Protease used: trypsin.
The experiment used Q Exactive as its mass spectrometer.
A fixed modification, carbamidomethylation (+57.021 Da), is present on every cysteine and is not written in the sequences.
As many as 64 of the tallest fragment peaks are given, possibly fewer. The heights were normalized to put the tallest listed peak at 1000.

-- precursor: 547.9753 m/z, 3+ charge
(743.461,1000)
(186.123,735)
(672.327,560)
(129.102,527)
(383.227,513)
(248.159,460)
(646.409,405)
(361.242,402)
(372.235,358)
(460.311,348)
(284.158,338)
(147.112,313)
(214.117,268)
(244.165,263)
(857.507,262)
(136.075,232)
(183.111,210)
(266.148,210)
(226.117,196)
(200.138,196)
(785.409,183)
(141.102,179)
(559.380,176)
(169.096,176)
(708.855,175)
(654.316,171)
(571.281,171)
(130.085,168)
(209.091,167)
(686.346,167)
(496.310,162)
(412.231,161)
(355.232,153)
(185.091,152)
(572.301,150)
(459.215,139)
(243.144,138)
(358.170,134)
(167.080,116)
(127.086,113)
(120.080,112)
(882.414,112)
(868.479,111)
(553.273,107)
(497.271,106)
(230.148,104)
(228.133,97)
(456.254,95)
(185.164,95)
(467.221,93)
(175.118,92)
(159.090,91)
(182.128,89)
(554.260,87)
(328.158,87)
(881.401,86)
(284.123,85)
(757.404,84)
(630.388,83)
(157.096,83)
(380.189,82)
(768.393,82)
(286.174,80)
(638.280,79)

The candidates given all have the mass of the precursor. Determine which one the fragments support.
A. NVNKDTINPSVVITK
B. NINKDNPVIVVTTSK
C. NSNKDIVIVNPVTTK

A
The b and y ions that match come to 15 for A, 2 for B and 3 for C.

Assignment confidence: 99%
What each peak is: 147.112 = y1+ +K | 248.159 = y2+ +T | 361.242 = y3+ +I | 460.311 = y4+ +V | 559.380 = y5+ +V | 646.409 = y6+ +S | 743.461 = y7+ +P | 372.235 = y7++ | 857.507 = y8+ +N | 214.117 = b2+ +NV | 328.158 = b3+ +N | 456.254 = b4+ +K | 571.281 = b5+ +D | 672.327 = b6+ +T | 785.409 = b7+ +I | 129.102 = y1-H2O+ | 130.085 = y1-NH3+ | 230.148 = y2-H2O+ | 553.273 = b5-H2O+ | 654.316 = b6-H2O+ | 186.123 = a2+ | 157.096 = internal-PS-CO | 167.080 = internal-PS-H2O | 185.091 = internal-PS | 200.138 = internal-IN-CO | 228.133 = internal-IN | 243.144 = internal-NK | 266.148 = internal-PSV-H2O | 284.158 = internal-PSV | 286.174 = internal-SVV | 358.170 = internal-NKD | 383.227 = internal-PSVV | 459.215 = internal-NKDT | 496.310 = internal-PSVVI